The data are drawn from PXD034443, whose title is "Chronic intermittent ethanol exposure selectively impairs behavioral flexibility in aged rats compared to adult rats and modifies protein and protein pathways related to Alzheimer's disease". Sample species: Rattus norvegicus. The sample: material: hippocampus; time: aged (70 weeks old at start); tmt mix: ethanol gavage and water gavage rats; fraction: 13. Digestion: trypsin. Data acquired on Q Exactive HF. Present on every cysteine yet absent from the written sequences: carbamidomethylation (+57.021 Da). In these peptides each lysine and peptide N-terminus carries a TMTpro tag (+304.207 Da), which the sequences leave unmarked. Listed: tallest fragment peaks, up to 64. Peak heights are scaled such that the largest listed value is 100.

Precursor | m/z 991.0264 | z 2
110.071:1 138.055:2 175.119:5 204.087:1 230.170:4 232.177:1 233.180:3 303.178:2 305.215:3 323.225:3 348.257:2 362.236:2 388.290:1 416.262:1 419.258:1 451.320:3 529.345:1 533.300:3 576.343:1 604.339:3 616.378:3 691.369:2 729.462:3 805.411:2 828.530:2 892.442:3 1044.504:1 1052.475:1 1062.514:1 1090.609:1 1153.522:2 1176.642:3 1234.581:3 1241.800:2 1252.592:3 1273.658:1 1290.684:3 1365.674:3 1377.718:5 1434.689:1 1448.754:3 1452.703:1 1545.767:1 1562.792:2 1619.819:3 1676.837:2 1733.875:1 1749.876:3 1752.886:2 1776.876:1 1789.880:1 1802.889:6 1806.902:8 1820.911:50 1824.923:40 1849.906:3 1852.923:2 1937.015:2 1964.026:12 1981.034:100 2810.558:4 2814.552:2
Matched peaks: y1 = 175.119, y3 = 303.178, y4 = 416.262, y5 = 529.345, y6 = 616.378, y7 = 729.462, y8 = 828.530, y11 = 1176.642, y12 = 1290.684, y13 = 1377.718, y14 = 1448.754, y15 = 1562.792, y16 = 1619.819, b1 = 362.236, b2 = 419.258, b3 = 533.300, b4 = 604.339, b5 = 691.369, b6 = 805.411, b7 = 892.442, b8 = 1052.475, b9 = 1153.522, b10 = 1252.592, b11 = 1365.674, b12 = 1452.703, y12-NH3 = 1273.658, y15-NH3 = 1545.767, b10-H2O = 1234.581, b12-H2O = 1434.689, a4 = 576.343, parent = 1981.034, whole tag = 305.215
Top hit: GGNASNSCTVLSLLGAR (confidence 0.99)
Chemical formula: C75[13C]7H142N24[15N]2O28S | Theoretical neutral mass: 1980.0383 Da | Intensity explained: 51% | Observed mass: 1980.038 Da | Order taken from the database: G15-A16